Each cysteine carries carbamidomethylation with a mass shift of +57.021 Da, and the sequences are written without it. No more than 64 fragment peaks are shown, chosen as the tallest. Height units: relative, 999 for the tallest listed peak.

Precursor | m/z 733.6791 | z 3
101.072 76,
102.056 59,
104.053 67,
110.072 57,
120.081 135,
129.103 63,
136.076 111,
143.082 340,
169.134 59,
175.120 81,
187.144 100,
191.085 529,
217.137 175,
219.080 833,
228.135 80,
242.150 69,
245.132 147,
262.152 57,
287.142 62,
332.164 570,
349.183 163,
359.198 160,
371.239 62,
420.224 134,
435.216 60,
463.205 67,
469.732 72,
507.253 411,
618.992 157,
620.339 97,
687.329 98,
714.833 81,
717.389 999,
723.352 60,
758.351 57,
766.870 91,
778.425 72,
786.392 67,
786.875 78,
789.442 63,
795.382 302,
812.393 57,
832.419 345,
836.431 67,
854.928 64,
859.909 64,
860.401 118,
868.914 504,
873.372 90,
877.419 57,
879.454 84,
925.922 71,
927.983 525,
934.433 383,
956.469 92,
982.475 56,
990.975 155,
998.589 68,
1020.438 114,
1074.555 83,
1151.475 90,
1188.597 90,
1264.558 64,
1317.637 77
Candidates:
#1 SMIMFGSQEN[Deamidated]KDPLSASSRI: 0.75
#2 SMIMFGSQEN[Deamidated]KDLPSASSRI: 0.10
The peaks leave doubt about the order of one residue pair.
Annotation, assuming the first:
m/z 104.05: Imm-M
m/z 120.08: Imm-F
m/z 191.09: a2
m/z 219.08: b2
m/z 332.16: b3
m/z 463.21: b4
m/z 620.34: y6
m/z 714.83: y13-17^2
m/z 723.35: y13^2
m/z 758.35: y14-17^2
m/z 766.87: y14^2
m/z 786.88: y15-17^2
m/z 795.38: y15^2
m/z 859.91: y16-18^2
m/z 860.40: y16-17^2
m/z 868.91: y16^2
m/z 925.92: y17-17^2
m/z 934.43: y17^2
m/z 982.48: y18-17^2
m/z 990.98: y18^2
m/z 1188.60: y11
m/z 1317.64: y12

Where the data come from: The sample comes from Homo sapiens. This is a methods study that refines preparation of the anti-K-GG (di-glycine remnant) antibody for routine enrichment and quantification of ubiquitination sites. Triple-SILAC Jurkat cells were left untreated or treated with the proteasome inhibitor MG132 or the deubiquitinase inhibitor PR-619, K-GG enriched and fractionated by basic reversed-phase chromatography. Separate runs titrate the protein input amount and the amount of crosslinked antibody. Fragmentation was carried out by HCD.